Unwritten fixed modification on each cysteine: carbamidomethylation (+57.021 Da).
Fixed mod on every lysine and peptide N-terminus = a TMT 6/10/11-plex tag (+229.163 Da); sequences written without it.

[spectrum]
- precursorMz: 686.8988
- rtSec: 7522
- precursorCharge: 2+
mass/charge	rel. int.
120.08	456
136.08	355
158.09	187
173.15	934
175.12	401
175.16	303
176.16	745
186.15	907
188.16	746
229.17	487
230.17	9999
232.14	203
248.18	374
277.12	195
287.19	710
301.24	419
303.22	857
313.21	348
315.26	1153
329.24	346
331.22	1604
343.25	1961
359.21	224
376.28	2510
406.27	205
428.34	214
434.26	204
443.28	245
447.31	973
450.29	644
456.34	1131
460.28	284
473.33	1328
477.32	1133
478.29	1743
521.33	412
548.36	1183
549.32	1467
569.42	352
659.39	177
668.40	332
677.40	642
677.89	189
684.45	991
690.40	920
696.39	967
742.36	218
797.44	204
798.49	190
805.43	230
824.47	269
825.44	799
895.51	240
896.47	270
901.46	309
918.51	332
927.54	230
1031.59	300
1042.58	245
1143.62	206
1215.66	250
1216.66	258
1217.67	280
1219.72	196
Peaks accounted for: y1 +K at 376.28 | y2 +T at 477.32 | y3 +A at 548.36 | y4 +E at 677.40 | y5 +F at 824.47 | y6 +A at 895.51 | y7 +F at 1042.58 | b1 +T at 331.22 | b2 +F at 478.29 | b3 +A at 549.32 | b4 +F at 696.39 | b5 +E at 825.44 | b6 +A at 896.47 | y4-H2O at 659.39 | b2-H2O at 460.28 | a1 at 303.22 | a2 at 450.29 | a3 at 521.33 | a4 at 668.40 | a5 at 797.44 | precursor-H2O²⁺ at 677.89 | imm(F) at 120.08 | intact tag at 230.17
Best match: TFAFEATK (prob. 99%)
Formula: C59[13C]8H103N11[15N]2O17
Calculated monoisotopic mass: 1371.7804 Da
Explained intensity: 56%
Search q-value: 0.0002
Precursor neutral mass: 1371.783 Da
Probably mixed in: LLLDNEAK, charge 2, m/z 687.43; its peaks: y2 at 447.31 | b2 at 456.34 | b3 at 569.42 | b4 at 684.45 | y4 at 690.40 | b5 at 798.49 | y5 at 805.43 | y6 at 918.51 | b6 at 927.54 | y7 at 1031.59

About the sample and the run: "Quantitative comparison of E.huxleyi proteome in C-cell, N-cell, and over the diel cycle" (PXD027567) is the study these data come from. Taxonomy: Emiliania huxleyi. Protease: trypsin. Fragmentation was carried out by HCD, with Q Exactive HF as the instrument.